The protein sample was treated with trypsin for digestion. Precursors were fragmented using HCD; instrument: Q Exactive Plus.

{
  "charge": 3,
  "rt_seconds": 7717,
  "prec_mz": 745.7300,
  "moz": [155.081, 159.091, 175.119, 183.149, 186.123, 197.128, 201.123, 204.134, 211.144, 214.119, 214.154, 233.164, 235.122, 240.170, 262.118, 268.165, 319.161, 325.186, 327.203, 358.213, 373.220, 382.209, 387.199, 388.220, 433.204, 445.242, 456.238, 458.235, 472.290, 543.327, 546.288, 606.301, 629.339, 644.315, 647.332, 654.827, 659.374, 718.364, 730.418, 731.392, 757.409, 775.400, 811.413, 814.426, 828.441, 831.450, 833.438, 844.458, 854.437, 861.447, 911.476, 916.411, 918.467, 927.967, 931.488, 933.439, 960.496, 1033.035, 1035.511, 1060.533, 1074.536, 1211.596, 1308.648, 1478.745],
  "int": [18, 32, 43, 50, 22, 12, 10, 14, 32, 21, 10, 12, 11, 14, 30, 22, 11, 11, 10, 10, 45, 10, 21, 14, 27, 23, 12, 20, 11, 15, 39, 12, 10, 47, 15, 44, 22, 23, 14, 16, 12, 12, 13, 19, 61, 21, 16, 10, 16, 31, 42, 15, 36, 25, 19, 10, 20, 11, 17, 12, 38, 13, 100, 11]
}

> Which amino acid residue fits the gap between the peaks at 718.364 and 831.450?
The interval measures 113.086 and matches leucine or isoleucine (L/I), residue mass 113.084.

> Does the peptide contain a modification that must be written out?
Yes, modified as follows: carbamidomethylation on the N-terminus and carbamidomethylation on C19.

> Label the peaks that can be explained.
{"175.119": "y1 +R", "647.332": "y5", "718.364": "y6 +A", "831.450": "y7 +I", "960.496": "y8 +E", "1074.536": "y9 +N", "1211.596": "y10 +H", "606.301": "y10++", "1308.648": "y11 +P", "654.827": "y11++", "1478.745": "y13 +GL", "775.400": "y14++ +A", "854.437": "y16++ +SA", "927.967": "y17++ +F", "1033.035": "y19++ +PI", "268.165": "b2 +[Carbamidomethyl]-IP", "814.426": "y7-NH3", "629.339": "b12-H2O++", "240.170": "a2", "358.213": "internal PIF", "445.242": "internal PIFS"}

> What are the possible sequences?
[Carbamidomethyl]-IPIFSAAGLPHNEIAAQIC[Carbamidomethyl]R
Match confidence: 0.85
Alternative assignments: another sequence or form (confidence 0.15)

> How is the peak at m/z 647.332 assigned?
The signal at m/z 647.332 is annotated y5: the last 5 residues (AQICR), charge 1+.